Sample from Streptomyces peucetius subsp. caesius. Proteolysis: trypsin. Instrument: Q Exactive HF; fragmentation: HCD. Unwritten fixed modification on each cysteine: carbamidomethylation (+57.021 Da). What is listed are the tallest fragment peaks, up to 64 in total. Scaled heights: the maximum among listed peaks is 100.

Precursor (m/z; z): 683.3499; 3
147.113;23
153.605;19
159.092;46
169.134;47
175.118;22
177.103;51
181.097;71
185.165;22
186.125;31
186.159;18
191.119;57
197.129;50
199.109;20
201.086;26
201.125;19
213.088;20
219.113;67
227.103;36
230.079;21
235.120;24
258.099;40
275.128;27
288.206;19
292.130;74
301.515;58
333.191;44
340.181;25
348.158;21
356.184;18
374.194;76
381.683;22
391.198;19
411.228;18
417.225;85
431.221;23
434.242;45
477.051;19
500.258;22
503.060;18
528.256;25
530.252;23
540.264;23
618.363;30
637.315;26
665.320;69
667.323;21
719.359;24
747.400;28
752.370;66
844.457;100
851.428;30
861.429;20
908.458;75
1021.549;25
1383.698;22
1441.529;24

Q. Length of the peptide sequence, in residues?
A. Number of residues: 17.

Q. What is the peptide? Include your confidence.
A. YQVHHPVLDDPELATWK (99%)

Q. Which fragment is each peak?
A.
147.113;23 y1
153.605;19 n/a
159.092;46 Imm-W
169.134;47 n/a
175.118;22 n/a
177.103;51 n/a
181.097;71 n/a
185.165;22 n/a
186.125;31 n/a
186.159;18 n/a
191.119;57 n/a
197.129;50 n/a
199.109;20 n/a
201.086;26 n/a
201.125;19 n/a
213.088;20 n/a
219.113;67 n/a
227.103;36 n/a
230.079;21 n/a
235.120;24 n/a
258.099;40 n/a
275.128;27 n/a
288.206;19 n/a
292.130;74 b2
301.515;58 n/a
333.191;44 y2
340.181;25 n/a
348.158;21 n/a
356.184;18 n/a
374.194;76 int(VHH)
381.683;22 b6 2+
391.198;19 b3
411.228;18 n/a
417.225;85 n/a
431.221;23 b7 2+
434.242;45 y3
477.051;19 n/a
500.258;22 a4
503.060;18 n/a
528.256;25 b4
530.252;23 n/a
540.264;23 int(PVLDD)
618.363;30 y5
637.315;26 a5
665.320;69 b5
667.323;21 n/a
719.359;24 n/a
747.400;28 y6
752.370;66 y13-NH3 2+
844.457;100 y7
851.428;30 n/a
861.429;20 b7
908.458;75 n/a
1021.549;25 n/a
1383.698;22 y12
1441.529;24 n/a

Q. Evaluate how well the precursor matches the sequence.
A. A theoretical m/z of 683.3461 puts the error at +5.6 ppm.

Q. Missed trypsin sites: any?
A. None were missed.

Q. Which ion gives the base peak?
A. The ion at m/z 844.457 is y7, corresponding to the last 7 residues (PELATWK), charge 1+.